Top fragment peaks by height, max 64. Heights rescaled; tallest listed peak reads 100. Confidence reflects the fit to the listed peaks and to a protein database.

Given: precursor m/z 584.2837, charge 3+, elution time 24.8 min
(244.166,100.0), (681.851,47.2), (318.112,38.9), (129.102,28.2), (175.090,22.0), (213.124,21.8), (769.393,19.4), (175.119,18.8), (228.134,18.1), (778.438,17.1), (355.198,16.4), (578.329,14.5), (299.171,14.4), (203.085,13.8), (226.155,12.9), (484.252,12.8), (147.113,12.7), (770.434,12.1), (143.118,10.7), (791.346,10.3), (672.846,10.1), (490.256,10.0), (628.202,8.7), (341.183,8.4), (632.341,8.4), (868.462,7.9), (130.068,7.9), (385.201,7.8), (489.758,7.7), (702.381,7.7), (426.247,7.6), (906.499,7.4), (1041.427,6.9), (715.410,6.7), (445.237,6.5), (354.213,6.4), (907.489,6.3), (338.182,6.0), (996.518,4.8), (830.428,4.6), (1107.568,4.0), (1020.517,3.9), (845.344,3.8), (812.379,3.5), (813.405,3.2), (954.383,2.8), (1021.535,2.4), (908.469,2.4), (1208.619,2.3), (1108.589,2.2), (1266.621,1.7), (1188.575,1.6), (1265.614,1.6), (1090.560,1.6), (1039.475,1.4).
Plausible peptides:
1. MADAPGTSNGATVSSTKR (firm)
PTMs: none; Share of listed intensity explained: 32%; Bond coverage: 9 of 17; Observed mass: 1749.829 Da; Order not fixed by the main ion series: M1-A2, P5-G6, S8-N9, G10-A11, T12-V13, S14-K17
Peak annotations: 175.090 (a2), 175.119 (y1), 203.085 (b2), 318.112 (b3), 445.237 (y9-NH3++), 578.329 (y5), 672.846 (y14-H2O++), 681.851 (y14++), 778.438 (y7), 845.344 (b9), 906.499 (y9), 1107.568 (y11), 1208.619 (y12)
Probable co-eluting peptide: AVQVHQDTLR (2+), giving 299.171 (b3), 769.393 (y6), 868.462 (y7), 996.518 (y8)

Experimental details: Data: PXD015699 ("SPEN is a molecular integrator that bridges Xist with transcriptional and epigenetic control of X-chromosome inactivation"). Organism(s): Mus musculus. Conditions of this sample: material: nuclear extract; extract: GFP-trap immunoprecipitate. Proteolysis was carried out with trypsin. The instrument was Q Exactive HF-X, and the fragmentation method was HCD.